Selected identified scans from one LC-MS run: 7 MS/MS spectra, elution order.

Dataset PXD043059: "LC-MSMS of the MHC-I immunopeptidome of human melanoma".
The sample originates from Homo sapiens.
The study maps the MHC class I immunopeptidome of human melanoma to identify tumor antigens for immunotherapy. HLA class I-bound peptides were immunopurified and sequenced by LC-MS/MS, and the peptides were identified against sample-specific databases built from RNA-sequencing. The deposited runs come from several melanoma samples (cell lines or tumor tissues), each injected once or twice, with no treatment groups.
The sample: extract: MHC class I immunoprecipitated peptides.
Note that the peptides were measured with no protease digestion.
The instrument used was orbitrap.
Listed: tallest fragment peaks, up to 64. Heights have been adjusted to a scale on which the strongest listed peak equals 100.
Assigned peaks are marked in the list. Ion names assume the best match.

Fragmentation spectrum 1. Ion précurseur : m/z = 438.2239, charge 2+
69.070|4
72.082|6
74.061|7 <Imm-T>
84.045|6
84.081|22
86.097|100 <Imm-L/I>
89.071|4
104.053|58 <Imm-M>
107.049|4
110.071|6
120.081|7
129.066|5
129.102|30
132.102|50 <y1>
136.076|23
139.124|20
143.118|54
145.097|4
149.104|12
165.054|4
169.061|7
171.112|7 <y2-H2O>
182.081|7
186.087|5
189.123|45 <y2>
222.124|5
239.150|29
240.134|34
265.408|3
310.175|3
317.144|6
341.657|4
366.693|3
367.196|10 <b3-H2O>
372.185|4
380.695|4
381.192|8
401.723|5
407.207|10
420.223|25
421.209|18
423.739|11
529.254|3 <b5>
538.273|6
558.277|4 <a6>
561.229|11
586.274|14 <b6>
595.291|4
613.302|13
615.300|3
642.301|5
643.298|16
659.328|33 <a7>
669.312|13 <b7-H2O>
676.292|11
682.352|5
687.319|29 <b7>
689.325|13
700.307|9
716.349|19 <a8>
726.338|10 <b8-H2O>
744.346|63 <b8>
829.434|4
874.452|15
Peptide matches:
- MPRGSGTGI [95%]
Mods: none; Matched intensity: 47%

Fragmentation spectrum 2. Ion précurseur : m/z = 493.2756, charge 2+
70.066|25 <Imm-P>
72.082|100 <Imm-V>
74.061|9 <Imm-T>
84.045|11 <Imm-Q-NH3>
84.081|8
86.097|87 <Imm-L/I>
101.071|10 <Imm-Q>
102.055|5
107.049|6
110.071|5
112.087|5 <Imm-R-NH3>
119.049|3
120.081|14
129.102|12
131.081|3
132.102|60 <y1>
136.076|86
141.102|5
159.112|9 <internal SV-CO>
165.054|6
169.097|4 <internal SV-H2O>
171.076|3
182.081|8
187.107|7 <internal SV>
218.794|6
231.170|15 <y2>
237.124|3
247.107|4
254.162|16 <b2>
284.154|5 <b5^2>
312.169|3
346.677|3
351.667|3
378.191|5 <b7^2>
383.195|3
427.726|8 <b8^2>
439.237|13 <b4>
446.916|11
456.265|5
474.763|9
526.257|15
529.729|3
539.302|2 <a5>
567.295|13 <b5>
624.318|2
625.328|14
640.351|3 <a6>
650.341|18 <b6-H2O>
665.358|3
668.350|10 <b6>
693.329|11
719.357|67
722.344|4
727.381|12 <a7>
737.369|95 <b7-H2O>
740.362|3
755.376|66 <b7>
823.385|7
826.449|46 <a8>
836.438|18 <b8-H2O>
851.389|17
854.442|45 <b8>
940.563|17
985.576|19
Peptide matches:
- RPGQQTSVI [99%]
Mods: none; Matched intensity: 64%

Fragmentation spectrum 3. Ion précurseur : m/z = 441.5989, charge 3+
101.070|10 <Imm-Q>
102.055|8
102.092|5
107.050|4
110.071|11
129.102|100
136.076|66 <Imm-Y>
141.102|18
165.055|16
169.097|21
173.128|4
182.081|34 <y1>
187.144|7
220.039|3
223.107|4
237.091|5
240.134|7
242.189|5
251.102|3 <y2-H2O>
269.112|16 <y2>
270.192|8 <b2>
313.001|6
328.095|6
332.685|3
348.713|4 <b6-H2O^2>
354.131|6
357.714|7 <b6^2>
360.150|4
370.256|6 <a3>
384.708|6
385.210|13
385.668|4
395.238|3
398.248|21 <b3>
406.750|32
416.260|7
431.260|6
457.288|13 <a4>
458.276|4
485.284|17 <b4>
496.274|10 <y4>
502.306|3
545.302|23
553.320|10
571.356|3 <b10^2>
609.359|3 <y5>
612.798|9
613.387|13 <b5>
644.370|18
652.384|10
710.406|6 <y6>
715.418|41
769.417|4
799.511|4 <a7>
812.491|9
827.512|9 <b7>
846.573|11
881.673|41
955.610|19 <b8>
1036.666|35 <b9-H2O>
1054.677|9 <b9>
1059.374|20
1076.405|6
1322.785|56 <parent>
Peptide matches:
- RLQSKTIKVSY [99%]
Mods: none; Matched intensity: 42%

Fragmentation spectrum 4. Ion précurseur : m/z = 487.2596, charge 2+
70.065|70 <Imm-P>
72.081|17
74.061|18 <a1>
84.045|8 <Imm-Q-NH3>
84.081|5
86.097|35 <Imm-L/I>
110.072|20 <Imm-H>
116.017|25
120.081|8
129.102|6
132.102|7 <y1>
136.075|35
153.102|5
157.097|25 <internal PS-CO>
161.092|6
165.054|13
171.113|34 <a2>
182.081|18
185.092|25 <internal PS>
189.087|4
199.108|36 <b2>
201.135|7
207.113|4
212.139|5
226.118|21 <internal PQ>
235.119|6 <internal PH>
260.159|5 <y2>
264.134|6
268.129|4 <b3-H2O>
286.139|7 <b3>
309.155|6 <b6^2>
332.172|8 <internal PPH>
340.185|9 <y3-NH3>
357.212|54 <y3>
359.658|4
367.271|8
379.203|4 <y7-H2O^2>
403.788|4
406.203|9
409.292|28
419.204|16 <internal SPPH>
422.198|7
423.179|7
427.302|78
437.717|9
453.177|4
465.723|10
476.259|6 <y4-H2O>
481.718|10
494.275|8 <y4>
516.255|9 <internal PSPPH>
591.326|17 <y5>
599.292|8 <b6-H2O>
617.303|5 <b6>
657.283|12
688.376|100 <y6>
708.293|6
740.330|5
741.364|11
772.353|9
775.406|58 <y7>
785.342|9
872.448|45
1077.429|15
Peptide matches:
- TPSPPHPQL [99%]
Mods: none; Matched intensity: 58%

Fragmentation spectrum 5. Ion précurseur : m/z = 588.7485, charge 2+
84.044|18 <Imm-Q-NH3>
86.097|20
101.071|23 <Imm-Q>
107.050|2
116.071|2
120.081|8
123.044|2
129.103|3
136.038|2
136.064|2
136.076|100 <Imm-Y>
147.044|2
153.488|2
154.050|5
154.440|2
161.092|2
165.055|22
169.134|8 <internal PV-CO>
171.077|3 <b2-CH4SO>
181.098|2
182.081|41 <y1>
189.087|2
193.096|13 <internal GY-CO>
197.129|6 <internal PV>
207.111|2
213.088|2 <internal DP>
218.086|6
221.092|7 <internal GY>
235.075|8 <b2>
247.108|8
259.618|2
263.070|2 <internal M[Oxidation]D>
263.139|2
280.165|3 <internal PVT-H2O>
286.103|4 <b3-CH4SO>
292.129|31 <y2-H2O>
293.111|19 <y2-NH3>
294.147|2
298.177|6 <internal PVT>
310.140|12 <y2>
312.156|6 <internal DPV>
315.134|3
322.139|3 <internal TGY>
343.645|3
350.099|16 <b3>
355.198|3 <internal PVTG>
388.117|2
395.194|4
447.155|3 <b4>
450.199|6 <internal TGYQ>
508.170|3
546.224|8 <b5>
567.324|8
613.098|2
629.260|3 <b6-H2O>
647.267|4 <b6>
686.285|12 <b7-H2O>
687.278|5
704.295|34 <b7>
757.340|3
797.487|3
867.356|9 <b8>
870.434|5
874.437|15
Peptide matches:
- SM[Oxidation]DPVTGYQY [99%]
Mods: oxidation on M2; Matched intensity: 73%

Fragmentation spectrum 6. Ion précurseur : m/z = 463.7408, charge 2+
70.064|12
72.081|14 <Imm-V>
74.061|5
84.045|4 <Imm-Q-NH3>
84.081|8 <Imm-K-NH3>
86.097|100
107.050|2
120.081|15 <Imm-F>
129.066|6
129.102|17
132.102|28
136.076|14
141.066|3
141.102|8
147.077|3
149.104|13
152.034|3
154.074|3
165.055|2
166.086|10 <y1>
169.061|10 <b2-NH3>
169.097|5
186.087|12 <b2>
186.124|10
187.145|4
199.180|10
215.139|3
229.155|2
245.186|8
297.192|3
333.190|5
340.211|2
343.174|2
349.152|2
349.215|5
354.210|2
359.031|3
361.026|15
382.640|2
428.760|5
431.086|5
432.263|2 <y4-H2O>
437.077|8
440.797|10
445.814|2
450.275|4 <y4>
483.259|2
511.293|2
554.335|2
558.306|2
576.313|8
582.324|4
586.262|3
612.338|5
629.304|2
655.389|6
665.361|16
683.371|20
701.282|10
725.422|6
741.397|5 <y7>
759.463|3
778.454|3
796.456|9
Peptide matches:
- GQGSFGKVF [85%]
- other [15%]
Mods: none; Matched intensity: 16%

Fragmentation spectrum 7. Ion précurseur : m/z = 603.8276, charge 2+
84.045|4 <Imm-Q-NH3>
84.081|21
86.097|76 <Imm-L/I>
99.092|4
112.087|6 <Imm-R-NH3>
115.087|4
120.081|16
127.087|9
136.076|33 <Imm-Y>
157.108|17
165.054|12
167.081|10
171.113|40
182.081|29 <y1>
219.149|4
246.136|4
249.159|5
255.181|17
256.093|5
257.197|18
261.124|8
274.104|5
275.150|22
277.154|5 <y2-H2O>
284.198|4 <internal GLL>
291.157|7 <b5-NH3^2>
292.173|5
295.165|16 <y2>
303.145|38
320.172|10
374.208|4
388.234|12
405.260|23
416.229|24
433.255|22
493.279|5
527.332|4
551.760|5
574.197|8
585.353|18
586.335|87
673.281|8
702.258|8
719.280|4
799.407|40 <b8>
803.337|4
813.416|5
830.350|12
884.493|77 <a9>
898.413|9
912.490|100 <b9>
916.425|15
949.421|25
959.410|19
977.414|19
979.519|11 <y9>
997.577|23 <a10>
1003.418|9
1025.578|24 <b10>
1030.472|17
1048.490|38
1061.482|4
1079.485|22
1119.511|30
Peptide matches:
- VQDRVGSGLLY [90%]
Mods: none; Matched intensity: 38%